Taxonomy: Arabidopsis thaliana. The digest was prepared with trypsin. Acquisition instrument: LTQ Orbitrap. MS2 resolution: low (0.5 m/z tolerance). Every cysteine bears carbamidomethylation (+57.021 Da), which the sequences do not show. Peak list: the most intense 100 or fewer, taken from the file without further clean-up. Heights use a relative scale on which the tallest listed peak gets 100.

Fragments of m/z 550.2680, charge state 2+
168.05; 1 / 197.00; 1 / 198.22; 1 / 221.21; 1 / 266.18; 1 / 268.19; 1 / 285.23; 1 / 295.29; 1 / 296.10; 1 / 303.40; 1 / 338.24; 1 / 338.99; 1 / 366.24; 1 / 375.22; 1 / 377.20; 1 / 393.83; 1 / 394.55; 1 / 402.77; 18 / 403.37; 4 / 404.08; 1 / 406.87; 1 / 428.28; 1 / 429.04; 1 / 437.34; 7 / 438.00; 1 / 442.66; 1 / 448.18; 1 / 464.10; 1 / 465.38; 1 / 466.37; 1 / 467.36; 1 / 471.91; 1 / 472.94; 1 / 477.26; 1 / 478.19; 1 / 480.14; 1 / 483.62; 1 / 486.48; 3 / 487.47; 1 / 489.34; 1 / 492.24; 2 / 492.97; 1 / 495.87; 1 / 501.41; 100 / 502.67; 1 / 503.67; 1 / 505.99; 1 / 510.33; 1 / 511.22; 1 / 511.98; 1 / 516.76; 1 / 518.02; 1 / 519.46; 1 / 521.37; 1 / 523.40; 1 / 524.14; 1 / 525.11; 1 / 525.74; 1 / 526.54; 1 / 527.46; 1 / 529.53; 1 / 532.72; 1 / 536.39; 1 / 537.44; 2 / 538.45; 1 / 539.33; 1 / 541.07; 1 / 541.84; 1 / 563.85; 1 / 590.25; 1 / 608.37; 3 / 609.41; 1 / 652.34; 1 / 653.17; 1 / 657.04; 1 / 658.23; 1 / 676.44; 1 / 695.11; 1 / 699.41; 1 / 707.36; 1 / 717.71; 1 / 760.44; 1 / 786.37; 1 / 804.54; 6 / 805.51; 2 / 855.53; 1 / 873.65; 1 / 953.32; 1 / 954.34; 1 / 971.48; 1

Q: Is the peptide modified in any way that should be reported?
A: Yes. The peptide carries the following: phosphorylation on S3.

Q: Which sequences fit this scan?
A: GAS[Phospho]PVAAYRK - secure, 99%

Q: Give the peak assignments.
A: 402.77 = y7++, 437.34 = y8-H3PO4++, 486.48 = y8++, 501.41 = prec-H3PO4++, 537.44 = y4+, 538.45 = y4+ isotope, 608.37 = y5+, 609.41 = y5+ isotope, 804.54 = y7+, 805.51 = y7+ isotope

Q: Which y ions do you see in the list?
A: y4, y5, y7 and y8.

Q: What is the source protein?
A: Serine/arginine-rich splicing factor RS40 (RS40, P92965), residues 209 to 218 (not unique: other genes encoding it, 4).